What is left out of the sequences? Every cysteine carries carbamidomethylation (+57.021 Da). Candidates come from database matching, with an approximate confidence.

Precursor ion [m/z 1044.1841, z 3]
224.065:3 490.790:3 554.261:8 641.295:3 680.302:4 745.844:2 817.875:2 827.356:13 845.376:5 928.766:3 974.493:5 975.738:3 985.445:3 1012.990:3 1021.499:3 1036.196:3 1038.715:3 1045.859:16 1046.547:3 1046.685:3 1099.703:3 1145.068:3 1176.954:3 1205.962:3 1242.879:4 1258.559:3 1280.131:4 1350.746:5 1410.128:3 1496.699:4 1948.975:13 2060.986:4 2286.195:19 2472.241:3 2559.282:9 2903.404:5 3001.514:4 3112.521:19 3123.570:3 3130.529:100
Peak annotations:
490.790 → y9^2
554.261 → b5-H2O
641.295 → b6-H2O
827.356 → b8-H2O
845.376 → b8
974.493 → y17^2
1280.131 → y23^2
1350.746 → y12
2286.195 → y20
2472.241 → y22
2559.282 → y23
3001.514 → y27
Ranking:
1) EPPFTSGEPIQPQENEPLCNATHVGILR - very likely, 90%
Chemical formula: C136H212N38O45S | Calculated mass: 3129.5189 Da | Explained intensity: 26% | Protein: Actin-like 11 (Actl11, Q9D5V1) | Position in protein: 708-735 | Neutral mass: 3129.530 Da

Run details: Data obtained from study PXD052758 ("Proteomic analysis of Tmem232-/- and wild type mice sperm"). The sample was sourced from Mus musculus. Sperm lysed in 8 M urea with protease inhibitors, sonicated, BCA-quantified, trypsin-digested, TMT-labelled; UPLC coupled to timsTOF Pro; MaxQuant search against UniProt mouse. Experimental condition: material: sperm from caudal epididymis; time: 8 weeks old; multiplexed genotypes: Tmem232 knockout and wild type. Digestion protease: trypsin. MS instrument: timsTOF Pro. Processing: isotope clusters collapsed and converted to charge 1; other peaks left as measured.